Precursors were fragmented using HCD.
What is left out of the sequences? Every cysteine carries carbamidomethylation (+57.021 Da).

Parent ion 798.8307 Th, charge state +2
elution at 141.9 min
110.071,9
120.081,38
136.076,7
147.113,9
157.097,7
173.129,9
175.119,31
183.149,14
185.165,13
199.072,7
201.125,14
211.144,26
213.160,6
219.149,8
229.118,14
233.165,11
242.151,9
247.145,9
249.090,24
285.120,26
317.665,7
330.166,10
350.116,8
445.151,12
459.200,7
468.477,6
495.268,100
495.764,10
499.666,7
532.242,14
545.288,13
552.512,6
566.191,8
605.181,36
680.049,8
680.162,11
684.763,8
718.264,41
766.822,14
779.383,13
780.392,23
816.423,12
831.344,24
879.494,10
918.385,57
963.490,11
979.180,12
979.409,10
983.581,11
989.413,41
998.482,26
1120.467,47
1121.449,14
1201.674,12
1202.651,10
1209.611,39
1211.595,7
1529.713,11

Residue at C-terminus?
The residue is glutamate (E).

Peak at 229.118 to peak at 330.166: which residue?
The residue matching the gap of 101.048 is threonine (T), residue mass 101.048.

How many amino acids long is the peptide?
The peptide has 13 residues.

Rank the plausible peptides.
LDTM(ox)MASLLCCHE (near certain, 98%)

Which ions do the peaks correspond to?
y2: 285.12
y3: 445.15
y4: 605.18
y5: 718.26
y6: 831.34
y7: 918.39
y8: 989.41
y9: 1120.47
b2: 229.12
b3: 330.17
a2: 201.13
H immonium: 110.07

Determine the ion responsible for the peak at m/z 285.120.
The signal at m/z 285.120 is annotated y2: the last 2 residues (HE), charge 1+.

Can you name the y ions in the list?
y2, y3, y4, y5, y6, y7, y8 and y9.

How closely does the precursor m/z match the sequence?
Since the calculated m/z is 798.8299, the error works out to +1.0 ppm.